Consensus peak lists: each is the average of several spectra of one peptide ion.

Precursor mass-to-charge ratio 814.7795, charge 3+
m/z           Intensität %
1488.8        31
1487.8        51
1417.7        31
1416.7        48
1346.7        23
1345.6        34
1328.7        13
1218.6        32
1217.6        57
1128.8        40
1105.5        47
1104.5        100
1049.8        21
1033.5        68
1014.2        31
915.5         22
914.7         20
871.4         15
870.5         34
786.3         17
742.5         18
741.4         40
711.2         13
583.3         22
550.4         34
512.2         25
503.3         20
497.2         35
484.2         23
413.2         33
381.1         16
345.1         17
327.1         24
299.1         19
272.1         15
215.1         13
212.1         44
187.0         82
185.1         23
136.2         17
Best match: SVGTAVVDLLAAQLAYETHLAATK, 0.99
Calculated monoisotopic mass: 2441.3166 Da | Share of listed intensity explained: 72% | Stretches of unproven order: S1-V2, G3-T4, D8-L10, T18-H19, L20-K24
Labelled peaks:
m/z 503.3: y5
m/z 741.4: y7
m/z 870.5: y8
m/z 1033.5: y9
m/z 1104.5: y10
m/z 1217.6: y11
m/z 1345.6: y12
m/z 1416.7: y13
m/z 1487.8: y14
m/z 914.7: y17++
m/z 1014.2: y19++
m/z 1049.8: y20++
m/z 1128.8: y22++
m/z 187.0: b2
m/z 345.1: b4
m/z 1328.7: y12-NH3
m/z 327.1: b4-H2O
m/z 136.2: Imm-Y
m/z 742.5: y7 13C
m/z 871.4: y8 13C
m/z 1105.5: y10 13C
m/z 1218.6: y11 13C
m/z 1346.7: y12 13C
m/z 1417.7: y13 13C
m/z 1488.8: y14 13C

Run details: Biological source: Zea mays. The technique used to fragment the peptides was HCD. Low-resolution MS/MS; allow 0.5 m/z on fragment masses.